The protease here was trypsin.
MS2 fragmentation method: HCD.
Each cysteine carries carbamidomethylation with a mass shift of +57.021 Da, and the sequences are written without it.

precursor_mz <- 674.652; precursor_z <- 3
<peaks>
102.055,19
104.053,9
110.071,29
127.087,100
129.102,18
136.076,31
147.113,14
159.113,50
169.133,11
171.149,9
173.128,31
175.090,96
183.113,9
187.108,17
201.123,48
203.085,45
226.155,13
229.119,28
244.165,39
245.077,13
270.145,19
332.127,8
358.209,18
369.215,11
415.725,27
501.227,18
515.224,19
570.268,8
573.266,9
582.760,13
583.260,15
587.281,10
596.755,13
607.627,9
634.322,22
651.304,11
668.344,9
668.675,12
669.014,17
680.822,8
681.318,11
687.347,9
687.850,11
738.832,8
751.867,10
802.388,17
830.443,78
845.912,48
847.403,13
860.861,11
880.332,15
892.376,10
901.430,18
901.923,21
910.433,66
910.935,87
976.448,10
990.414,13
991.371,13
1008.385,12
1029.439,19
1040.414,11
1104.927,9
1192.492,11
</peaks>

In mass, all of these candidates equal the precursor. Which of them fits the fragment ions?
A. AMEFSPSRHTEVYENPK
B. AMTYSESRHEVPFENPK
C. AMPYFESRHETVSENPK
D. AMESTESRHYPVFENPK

Option D, AMESTESRHYPVFENPK. How many b and y ions does each candidate match? 7 for A, 10 for B, 5 for C and 18 for D.

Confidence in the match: very strong
Identified fragments: 175.09 -> a2; 910.94 -> y15^2+ 13C; 830.44 -> y7; 910.43 -> y15^2+; 845.91 -> y14^2+; 203.09 -> b2; 244.17 -> y2; 136.08 -> imm. Y; 110.07 -> imm. H; 415.73 -> y7^2+; 634.32 -> y5; 901.92 -> y15-17^2+; 515.22 -> b9^2+; 1029.44 -> b9; 102.06 -> imm. E; 129.10 -> y1-18; 358.21 -> y3; 901.43 -> y15-18^2+; 802.39 -> y13^2+; 147.11 -> y1; 596.76 -> b10^2+; 226.16 -> y2-18; 687.85 -> y11^2+ 13C; 1192.49 -> b10; 892.38 -> b8; 751.87 -> y12^2+; 587.28 -> int(PVFEN); 104.05 -> imm. M; 687.35 -> y11^2+; 332.13 -> b3